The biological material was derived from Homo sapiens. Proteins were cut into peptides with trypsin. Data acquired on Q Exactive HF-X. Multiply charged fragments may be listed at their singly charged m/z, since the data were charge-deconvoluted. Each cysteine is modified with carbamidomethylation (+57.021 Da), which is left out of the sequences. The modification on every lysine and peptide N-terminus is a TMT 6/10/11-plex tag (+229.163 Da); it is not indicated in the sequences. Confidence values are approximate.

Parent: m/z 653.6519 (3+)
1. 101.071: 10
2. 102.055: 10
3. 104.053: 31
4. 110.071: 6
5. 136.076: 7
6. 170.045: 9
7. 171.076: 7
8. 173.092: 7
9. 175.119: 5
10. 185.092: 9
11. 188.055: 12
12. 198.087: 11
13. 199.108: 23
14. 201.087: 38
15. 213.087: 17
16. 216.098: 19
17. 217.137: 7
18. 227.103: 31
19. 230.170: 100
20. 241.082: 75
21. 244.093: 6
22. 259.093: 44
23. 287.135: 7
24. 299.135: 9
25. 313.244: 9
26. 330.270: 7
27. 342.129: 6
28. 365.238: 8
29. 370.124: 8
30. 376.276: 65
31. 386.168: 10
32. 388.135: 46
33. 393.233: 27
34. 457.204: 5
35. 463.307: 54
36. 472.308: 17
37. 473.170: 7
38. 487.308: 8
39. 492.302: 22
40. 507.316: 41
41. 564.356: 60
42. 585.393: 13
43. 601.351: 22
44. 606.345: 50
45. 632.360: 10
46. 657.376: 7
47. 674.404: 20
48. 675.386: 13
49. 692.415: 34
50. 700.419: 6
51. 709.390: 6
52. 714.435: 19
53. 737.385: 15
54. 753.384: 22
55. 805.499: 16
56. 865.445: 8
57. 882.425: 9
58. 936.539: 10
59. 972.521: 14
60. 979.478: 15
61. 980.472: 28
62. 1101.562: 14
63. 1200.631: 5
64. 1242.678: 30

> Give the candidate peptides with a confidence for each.
- YVNMQDPEMDMK (very high)

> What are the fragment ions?
101.071 (Imm-Q) | 102.055 (Imm-E) | 104.053 (Imm-M) | 136.076 (Imm-Y) | 230.170 (intact tag) | 342.129 (internal DPE) | 365.238 (a1) | 376.276 (y1) | 393.233 (b1) | 473.170 (internal DPEM) | 492.302 (b2) | 507.316 (y2) | 606.345 (b3) | 709.390 (a4) | 737.385 (b4) | 753.384 (y4) | 865.445 (b5) | 882.425 (y5) | 979.478 (y6) | 980.472 (b6)

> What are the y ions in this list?
y1, y2, y4, y5 and y6.

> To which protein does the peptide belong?
NADH dehydrogenase [ubiquinone] iron-sulfur protein 8, mitochondrial (NDUFS8, O00217), residues 38 to 49.

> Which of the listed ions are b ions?
b1, b2, b3, b4, b5 and b6.